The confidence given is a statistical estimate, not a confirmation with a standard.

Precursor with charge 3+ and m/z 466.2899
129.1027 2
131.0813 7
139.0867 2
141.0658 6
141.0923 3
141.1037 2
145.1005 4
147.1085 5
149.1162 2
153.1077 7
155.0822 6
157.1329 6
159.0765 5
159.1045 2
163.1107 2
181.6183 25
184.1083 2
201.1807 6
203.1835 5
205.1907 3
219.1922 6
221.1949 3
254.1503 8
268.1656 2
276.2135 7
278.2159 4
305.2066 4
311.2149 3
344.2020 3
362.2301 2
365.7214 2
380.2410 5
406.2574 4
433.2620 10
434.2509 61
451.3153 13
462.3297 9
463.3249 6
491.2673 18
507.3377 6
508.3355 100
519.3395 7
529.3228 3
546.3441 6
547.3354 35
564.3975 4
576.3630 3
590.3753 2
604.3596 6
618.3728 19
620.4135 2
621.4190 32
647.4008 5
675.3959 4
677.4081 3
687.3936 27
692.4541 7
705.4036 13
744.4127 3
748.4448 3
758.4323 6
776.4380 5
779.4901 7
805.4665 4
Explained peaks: 451.3153 (y1 +K[iTRAQ8plex]), 564.3975 (y2 +L), 692.4541 (y3 +Q), 779.4901 (y4 +S), 434.2509 (b1 +[iTRAQ8plex]-Q[Deamidated]), 547.3354 (b2 +L), 618.3728 (b3 +A), 705.4036 (b4 +S), 529.3228 (b2-H2O), 687.3936 (b4-H2O), 406.2574 (a1), 519.3395 (a2), 590.3753 (a3), 677.4081 (a4)
Sequences that fit:
#1 [iTRAQ8plex]-Q[Deamidated]LASQLK[iTRAQ8plex] (probable)
Elemental formula: C48[13C]14H109N15[15N]2O18
Bond coverage: 6 of 6
Order not fixed by the main ion series: none

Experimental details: The sample was sourced from Capra hircus. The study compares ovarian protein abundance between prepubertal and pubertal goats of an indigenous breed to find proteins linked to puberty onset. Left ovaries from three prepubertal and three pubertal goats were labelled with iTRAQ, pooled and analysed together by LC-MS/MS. The sample: strain: Anhui white goat; material: ovary; itraq mix: prepubertal and pubertal ovaries. The peptides result from digestion with trypsin. The spectra were recorded on Q Exactive HF.